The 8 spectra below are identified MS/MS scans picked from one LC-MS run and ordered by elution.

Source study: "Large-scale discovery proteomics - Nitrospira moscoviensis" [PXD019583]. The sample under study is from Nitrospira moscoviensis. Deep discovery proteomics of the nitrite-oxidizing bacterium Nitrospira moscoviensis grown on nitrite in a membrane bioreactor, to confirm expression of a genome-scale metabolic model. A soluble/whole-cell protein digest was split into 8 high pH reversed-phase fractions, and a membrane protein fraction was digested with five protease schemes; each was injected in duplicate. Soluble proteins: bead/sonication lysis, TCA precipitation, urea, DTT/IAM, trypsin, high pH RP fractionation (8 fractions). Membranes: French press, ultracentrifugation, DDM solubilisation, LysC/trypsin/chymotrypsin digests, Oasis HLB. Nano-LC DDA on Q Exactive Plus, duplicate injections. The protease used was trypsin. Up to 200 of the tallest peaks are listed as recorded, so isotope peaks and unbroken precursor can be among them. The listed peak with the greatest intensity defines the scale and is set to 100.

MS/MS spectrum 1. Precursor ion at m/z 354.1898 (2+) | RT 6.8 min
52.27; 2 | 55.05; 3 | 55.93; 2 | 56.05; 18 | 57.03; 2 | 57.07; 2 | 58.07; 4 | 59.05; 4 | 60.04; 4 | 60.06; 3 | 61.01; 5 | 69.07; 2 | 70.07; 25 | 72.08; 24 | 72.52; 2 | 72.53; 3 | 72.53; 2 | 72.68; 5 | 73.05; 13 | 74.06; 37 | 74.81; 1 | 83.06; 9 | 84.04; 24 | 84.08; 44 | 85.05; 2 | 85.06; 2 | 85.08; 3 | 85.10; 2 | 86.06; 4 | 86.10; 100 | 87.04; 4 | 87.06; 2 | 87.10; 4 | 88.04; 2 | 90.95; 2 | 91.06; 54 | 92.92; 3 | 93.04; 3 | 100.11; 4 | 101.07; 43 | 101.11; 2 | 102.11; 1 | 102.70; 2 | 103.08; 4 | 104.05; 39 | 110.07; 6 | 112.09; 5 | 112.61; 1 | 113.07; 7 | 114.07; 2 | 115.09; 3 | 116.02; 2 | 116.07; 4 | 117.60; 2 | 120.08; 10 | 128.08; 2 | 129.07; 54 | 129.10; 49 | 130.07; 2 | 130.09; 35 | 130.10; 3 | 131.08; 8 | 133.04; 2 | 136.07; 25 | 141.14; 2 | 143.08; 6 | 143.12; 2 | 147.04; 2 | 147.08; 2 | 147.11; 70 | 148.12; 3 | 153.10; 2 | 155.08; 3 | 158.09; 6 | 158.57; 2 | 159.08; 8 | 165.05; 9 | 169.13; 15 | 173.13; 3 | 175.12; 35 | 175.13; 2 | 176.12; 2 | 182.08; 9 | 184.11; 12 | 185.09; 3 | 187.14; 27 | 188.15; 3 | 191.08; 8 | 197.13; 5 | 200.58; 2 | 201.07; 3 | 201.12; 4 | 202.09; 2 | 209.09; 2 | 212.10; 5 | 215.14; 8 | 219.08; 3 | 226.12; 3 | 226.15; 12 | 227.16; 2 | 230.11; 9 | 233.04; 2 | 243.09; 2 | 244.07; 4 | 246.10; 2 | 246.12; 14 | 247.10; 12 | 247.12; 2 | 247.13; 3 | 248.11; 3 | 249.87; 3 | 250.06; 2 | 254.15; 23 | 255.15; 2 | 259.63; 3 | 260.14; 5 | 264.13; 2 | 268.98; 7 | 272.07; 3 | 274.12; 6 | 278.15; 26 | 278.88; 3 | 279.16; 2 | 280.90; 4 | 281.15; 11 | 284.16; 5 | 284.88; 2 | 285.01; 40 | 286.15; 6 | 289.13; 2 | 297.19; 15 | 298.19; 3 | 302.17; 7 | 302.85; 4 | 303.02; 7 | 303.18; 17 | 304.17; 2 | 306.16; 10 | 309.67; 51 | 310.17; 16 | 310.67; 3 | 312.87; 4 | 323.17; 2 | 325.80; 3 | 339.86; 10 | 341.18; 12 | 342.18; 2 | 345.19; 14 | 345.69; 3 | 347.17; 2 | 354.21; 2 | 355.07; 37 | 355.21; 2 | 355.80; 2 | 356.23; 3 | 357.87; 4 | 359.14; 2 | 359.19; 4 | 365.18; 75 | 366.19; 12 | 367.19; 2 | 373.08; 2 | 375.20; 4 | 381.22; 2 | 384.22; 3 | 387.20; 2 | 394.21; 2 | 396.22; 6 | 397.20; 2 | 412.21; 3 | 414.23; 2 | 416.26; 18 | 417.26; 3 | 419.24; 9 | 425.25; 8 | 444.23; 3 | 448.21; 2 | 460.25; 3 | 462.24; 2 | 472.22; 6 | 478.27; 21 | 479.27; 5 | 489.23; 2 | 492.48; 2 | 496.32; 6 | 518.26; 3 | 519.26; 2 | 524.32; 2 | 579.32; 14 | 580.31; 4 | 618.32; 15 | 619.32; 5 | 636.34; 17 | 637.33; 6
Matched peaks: 60.04: imm. S; 74.06: imm. T; 84.08: imm. K-NH3; 85.08: imm. K-NH3 iso1; 86.10: imm. L/I; 87.10: imm. L/I iso1; 101.07: a2; 101.11: imm. K; 104.05: imm. M; 129.07: b2; 129.10: y1-H2O; 130.07: b2 iso1; 130.09: y1-NH3; 130.10: y1-H2O iso1; 131.08: int GT-CO; 147.11: y1; 148.12: y1 iso1; 159.08: int GT; 173.13: int IS-CO; 187.14: int TI-CO; 188.15: int TI-CO iso1; 191.08: int SM-CO; 197.13: int TI-H2O; 201.07: int SM-H2O; 201.12: int IS; 212.10: b3-H2O; 215.14: int TI; 219.08: int SM; 230.11: b3; 260.14: y2-H2O; 278.15: y2; 279.16: y2 iso1; 281.15: y5-H2O(2+); 284.16: int TIS-H2O; 302.17: int TIS; 309.67: y6-H2O(2+); 310.17: y6-H2O(2+) iso1; 310.67: y6-H2O(2+) iso2; 345.19: precursor-H2O(2+); 347.17: y3-H2O; 359.19: int GTIS; 365.18: y3; 366.19: y3 iso1; 367.19: y3 iso2; 412.21: b5-H2O; 460.25: y4-H2O; 478.27: y4; 479.27: y4 iso1; 579.32: y5; 618.32: y6-H2O; 636.34: y6; 637.33: y6 iso1
Interpretation: AGTISMK
ID confidence: secure
PTMs: none
Molecular formula: C29H54N8O10S
Precursor error: -4.7 ppm
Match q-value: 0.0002

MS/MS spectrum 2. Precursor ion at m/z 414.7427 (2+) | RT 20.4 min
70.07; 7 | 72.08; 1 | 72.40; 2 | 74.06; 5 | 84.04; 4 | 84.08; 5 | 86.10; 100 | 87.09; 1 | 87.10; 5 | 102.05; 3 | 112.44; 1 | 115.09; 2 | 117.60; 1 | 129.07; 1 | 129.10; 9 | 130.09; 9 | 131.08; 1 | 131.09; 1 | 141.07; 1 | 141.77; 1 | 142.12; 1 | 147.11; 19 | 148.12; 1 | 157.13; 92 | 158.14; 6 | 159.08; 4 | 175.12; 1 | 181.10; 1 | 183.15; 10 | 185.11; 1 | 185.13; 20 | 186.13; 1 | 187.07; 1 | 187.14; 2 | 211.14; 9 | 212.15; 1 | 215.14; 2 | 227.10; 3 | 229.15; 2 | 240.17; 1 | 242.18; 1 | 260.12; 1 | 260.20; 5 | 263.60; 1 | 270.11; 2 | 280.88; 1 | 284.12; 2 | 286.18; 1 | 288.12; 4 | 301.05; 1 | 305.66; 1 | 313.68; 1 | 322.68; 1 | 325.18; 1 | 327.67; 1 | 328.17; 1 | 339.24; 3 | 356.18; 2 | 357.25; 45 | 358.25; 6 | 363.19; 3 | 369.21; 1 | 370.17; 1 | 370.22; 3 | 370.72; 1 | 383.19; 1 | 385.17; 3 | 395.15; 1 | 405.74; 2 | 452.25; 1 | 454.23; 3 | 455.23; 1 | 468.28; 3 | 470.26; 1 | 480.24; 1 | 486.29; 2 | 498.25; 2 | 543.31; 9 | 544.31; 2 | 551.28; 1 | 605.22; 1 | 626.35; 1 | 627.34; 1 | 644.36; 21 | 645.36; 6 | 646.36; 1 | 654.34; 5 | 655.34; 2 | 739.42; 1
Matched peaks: 70.07: imm. P; 74.06: imm. T; 84.04: imm. E-H2O; 84.08: imm. K-NH3; 86.10: imm. L/I; 87.10: imm. L/I iso1; 102.05: imm. E; 129.10: y1-H2O; 130.09: y1-NH3; 131.08: int TG-CO; 131.09: y1-NH3 iso1; 141.07: int TG-H2O; 147.11: y1; 148.12: y1 iso1; 157.13: a2; 158.14: a2 iso1; 159.08: int TG; 183.15: int PL-CO; 185.13: b2; 186.13: b2 iso1; 187.07: int GE; 187.14: int LT-CO; 211.14: int PL; 212.15: int PL iso1; 215.14: int LT; 227.10: int EP; 242.18: y2-H2O; 260.20: y2; 270.11: int TGE-H2O; 284.12: int GEP; 286.18: b3; 288.12: int TGE; 313.68: y6-H2O(2+); 322.68: y6(2+); 325.18: b4-H2O; 339.24: y3-H2O; 357.25: y3; 358.25: y3 iso1; 370.22: y7-H2O(2+); 370.72: y7-H2O(2+) iso1; 385.17: int TGEP; 405.74: precursor-H2O(2+); 454.23: b5-H2O; 455.23: b5-H2O iso1; 468.28: y4-H2O; 486.29: y4; 543.31: y5; 551.28: b6-H2O; 626.35: y6-H2O; 644.36: y6; 645.36: y6 iso1; 646.36: y6 iso2
Interpretation: ALTGEPLK
ID confidence: secure
PTMs: none
Molecular formula: C37H65N9O12
Precursor error: -5.3 ppm
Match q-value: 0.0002

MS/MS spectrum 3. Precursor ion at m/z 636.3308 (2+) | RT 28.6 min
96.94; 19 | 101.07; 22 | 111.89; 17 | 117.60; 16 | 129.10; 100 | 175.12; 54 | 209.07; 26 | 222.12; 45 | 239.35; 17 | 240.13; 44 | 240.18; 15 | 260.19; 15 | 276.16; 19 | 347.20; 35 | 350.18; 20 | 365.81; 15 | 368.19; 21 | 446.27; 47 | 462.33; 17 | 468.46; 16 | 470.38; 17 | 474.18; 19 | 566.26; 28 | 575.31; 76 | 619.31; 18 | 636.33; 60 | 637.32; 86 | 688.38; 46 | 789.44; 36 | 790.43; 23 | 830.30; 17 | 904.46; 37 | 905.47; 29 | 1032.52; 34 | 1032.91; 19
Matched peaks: 101.07: imm. Q; 175.12: y1; 222.12: b2-H2O; 240.13: b2; 276.16: y2; 347.20: y3; 350.18: b3-H2O; 368.19: b3; 446.27: y4; 566.26: b5-H2O; 575.31: y5; 636.33: precursor(2+); 688.38: y6; 789.44: y7; 904.46: y8; 905.47: y8 iso1; 1032.52: y9
Interpretation: [Gln->pyro-Glu]-QKQDTIEVATR
ID confidence: secure
PTMs: cyclisation to pyroglutamate on the N-terminus
Molecular formula: C53H90N16O20
Precursor error: -3.7 ppm
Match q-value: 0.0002

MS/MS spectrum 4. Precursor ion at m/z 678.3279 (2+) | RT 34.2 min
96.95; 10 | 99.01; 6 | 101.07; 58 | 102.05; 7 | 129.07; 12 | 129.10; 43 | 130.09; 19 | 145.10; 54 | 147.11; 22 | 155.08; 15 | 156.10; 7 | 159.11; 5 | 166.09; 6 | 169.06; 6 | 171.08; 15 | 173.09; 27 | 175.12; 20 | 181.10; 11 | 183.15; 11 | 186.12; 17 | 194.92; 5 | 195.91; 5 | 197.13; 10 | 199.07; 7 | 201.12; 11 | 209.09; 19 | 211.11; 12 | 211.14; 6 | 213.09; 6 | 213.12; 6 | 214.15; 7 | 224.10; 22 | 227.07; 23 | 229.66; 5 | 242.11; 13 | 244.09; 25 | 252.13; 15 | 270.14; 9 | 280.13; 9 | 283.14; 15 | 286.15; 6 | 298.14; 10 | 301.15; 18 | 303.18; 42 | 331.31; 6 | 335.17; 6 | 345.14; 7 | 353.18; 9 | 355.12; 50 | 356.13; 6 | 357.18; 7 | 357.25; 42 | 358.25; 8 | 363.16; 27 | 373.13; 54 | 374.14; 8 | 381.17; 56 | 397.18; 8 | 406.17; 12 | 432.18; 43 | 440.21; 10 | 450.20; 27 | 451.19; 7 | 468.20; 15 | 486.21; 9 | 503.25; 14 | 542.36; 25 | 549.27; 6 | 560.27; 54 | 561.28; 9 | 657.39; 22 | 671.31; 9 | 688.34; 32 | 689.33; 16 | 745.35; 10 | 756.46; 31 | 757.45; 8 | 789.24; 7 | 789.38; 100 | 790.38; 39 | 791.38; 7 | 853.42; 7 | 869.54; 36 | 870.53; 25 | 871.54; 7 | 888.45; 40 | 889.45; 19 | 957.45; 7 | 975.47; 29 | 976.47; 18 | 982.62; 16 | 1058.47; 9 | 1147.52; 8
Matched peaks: 101.07: imm. Q; 102.05: imm. E; 175.12: y1; 181.10: a2; 209.09: b2; 252.13: a3; 270.14: int PAT; 280.13: b3; 286.15: y2-NH3; 303.18: y2; 353.18: a4; 363.16: b4-H2O; 381.17: b4; 440.21: a5; 450.20: b5-H2O; 468.20: b5; 503.25: y4; 549.27: b6-H2O; 560.27: y5; 561.28: y5 iso1; 671.31: y6-NH3; 688.34: y6; 789.38: y7; 790.38: y7 iso1; 791.38: y7 iso2; 853.42: b9; 888.45: y8; 889.45: y8 iso1; 957.45: y9-H2O; 975.47: y9; 976.47: y9 iso1
Interpretation: [Gln->pyro-Glu]-QPATSVTQGAEQR
ID confidence: secure
PTMs: cyclisation to pyroglutamate on the N-terminus
Molecular formula: C55H90N18O22
Precursor error: -4.8 ppm
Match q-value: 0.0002
Likely also present: EDQILVDGKPIK [z=2] - 147.11: y1; 357.25: y3; 373.13: b3; 486.21: b4; 542.36: y5; 657.39: y6; 756.46: y7; 869.54: y8

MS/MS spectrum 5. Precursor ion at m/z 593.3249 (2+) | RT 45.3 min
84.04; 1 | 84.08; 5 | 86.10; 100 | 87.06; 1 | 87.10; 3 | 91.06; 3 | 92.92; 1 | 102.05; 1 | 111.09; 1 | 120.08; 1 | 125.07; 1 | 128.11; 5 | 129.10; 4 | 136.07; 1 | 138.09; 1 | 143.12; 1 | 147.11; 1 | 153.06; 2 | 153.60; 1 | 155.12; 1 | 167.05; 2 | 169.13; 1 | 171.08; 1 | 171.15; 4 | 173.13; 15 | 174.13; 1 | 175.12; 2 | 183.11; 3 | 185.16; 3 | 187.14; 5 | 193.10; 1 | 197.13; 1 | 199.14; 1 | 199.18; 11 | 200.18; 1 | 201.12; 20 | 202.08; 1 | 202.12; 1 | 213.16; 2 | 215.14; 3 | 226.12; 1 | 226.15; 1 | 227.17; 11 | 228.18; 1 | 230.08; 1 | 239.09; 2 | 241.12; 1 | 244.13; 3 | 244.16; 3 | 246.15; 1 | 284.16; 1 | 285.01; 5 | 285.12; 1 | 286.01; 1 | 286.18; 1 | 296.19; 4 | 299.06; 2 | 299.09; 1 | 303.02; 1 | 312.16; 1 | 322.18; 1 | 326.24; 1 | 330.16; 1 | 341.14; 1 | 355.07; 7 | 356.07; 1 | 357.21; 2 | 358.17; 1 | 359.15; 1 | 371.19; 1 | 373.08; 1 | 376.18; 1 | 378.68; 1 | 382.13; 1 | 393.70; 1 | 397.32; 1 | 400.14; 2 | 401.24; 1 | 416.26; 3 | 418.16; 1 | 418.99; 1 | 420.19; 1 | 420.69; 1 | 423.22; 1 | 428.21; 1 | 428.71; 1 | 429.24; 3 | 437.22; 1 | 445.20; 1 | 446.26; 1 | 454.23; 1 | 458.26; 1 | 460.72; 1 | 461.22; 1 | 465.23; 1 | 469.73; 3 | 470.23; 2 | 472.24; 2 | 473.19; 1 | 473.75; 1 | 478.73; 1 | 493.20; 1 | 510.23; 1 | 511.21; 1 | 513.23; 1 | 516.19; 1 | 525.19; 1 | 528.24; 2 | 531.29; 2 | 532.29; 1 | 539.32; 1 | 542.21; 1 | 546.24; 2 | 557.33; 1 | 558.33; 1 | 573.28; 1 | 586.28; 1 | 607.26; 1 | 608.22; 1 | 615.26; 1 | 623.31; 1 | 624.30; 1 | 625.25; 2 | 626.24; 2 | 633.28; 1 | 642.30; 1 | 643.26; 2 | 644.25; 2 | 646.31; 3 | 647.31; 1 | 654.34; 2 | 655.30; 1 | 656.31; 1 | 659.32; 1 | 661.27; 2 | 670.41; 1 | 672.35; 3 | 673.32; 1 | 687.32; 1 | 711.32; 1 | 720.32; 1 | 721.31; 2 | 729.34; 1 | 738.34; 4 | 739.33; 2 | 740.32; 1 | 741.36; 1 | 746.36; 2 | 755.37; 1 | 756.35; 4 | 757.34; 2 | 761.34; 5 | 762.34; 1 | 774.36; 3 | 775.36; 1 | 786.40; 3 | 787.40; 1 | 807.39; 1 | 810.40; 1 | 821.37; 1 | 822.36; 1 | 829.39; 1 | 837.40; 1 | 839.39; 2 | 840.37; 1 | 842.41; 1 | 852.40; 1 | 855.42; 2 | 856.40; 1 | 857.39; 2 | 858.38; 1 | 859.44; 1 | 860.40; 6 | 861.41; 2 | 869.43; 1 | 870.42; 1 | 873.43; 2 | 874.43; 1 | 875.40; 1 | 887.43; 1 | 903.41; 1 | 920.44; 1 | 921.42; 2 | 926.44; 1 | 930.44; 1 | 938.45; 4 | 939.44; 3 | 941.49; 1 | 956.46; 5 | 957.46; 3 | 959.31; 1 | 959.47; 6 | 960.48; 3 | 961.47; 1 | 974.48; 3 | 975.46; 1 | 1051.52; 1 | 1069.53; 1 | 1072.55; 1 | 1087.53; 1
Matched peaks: 86.10: imm. L/I; 87.10: imm. L/I iso1; 171.15: int VV-CO; 175.12: y1; 185.16: int LV-CO; 199.14: int VV; 199.18: a2; 200.18: a2 iso1; 213.16: int LV; 227.17: b2; 228.18: b2 iso1; 246.15: y2; 326.24: b3; 416.26: y4; 531.29: y5; 532.29: y5 iso1; 646.31: y6; 761.34: y7; 762.34: y7 iso1; 860.40: y8; 861.41: y8 iso1; 959.47: y9; 960.48: y9 iso1; 1072.55: y10
Interpretation: ILVVDDDAVAR
ID confidence: secure
PTMs: none
Molecular formula: C51H88N14O18
Precursor error: -4.1 ppm
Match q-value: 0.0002

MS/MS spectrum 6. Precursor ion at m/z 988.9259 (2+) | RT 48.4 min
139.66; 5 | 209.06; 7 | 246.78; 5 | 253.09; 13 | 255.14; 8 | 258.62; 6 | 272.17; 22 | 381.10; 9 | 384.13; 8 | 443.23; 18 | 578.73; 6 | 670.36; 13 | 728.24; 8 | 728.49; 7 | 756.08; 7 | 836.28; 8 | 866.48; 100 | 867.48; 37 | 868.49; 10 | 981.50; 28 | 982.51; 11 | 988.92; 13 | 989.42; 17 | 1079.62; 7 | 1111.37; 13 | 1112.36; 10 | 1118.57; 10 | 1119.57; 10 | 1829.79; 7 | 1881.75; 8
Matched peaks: 253.09: int HD; 255.14: y2-NH3; 272.17: y2; 381.10: b4-NH3; 384.13: int MHD; 443.23: y4; 670.36: y6; 728.24: b7; 866.48: y8; 867.48: y8 iso1; 981.50: y9; 982.51: y9 iso1; 988.92: precursor(2+); 989.42: precursor(2+) iso1; 1111.37: b10; 1118.57: y10; 1119.57: y10 iso1
Interpretation: [Gln->pyro-Glu]-QNGDQDSMHDPVNIGNPR
ID confidence: probable
PTMs: cyclisation to pyroglutamate on the N-terminus
Molecular formula: C79H121N27O31S
Precursor error: -3.5 ppm
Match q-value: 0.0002

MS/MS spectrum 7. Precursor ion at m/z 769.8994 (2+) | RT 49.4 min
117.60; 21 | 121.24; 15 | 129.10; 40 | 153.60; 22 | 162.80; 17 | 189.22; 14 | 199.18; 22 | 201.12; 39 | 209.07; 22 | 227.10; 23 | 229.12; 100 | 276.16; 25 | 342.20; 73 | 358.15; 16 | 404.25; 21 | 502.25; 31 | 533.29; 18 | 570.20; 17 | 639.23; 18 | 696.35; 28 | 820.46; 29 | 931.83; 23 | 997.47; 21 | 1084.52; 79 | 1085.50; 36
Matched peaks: 129.10: y1-H2O; 201.12: a2; 229.12: b2; 276.16: y2; 342.20: b3; 404.25: y3; 533.29: y4; 696.35: y5; 997.47: y8; 1084.52: y9
Interpretation: IDIISATEYEKEK
ID confidence: secure
PTMs: none
Molecular formula: C68H111N15O25
Precursor error: -2.1 ppm
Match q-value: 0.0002

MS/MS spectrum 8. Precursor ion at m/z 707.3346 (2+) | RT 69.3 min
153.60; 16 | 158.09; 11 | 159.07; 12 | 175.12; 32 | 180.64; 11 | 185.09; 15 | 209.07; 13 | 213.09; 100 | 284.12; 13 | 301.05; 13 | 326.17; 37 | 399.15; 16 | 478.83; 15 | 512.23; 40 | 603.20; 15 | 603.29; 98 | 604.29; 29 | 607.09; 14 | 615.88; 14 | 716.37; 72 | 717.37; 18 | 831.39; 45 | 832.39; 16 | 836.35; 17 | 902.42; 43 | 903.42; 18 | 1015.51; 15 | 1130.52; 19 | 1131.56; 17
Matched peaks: 158.09: y1-NH3; 159.07: a2; 175.12: y1; 185.09: int PD-CO; 213.09: int PD; 284.12: b3; 326.17: int PDL; 399.15: b4; 512.23: b5; 603.29: y5; 604.29: y5 iso1; 716.37: y6; 717.37: y6 iso1; 831.39: y7; 832.39: y7 iso1; 902.42: y8; 903.42: y8 iso1; 1015.51: y9; 1130.52: y10
Interpretation: DAPDLADIPAMER
ID confidence: secure
PTMs: none
Molecular formula: C59H96N16O22S
Precursor error: -4.2 ppm
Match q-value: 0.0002